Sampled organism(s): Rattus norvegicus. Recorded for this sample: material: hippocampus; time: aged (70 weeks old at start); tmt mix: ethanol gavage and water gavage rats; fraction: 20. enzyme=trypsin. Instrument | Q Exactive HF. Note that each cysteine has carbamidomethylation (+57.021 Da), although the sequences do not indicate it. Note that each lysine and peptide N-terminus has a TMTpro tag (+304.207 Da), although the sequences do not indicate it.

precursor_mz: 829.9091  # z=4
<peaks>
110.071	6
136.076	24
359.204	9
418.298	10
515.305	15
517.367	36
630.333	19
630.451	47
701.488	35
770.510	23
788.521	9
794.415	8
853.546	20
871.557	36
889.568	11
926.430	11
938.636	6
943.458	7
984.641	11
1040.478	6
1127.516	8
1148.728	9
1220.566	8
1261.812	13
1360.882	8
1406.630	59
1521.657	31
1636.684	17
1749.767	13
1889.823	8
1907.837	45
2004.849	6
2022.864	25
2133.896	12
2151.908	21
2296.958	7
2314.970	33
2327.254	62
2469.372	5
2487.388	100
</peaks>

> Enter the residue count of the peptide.
The peptide has 27 residues.

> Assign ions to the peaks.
{"359.204": "y3", "515.305": "y4", "630.333": "y5", "943.458": "y8", "1220.566": "y10", "1406.630": "y12", "1521.657": "y13", "1636.684": "y14", "1749.767": "y15", "1907.837": "y17", "2022.864": "y18", "2151.908": "y19", "2314.970": "y20", "418.298": "b1", "517.367": "b2", "630.451": "b3", "701.488": "b4", "788.521": "b5", "889.568": "b6", "926.430": "y8-NH3", "1040.478": "y9-NH3", "1889.823": "y17-H2O", "2004.849": "y18-H2O", "2133.896": "y19-H2O", "2296.958": "y20-H2O", "770.510": "b5-H2O", "871.557": "b6-H2O", "984.641": "b7-H2O", "136.076": "Y immonium"}

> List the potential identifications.
#1 LVIASTLYEDGTLDDGEYNPTDDRPSR (confidence 99%)

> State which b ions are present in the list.
b1, b2, b3, b4, b5 and b6.

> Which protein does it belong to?
RNA polymerase II, I and III subunit H (Polr2h, A0ABK0LLB2), residues 58 to 84.

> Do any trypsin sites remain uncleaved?
No site was missed.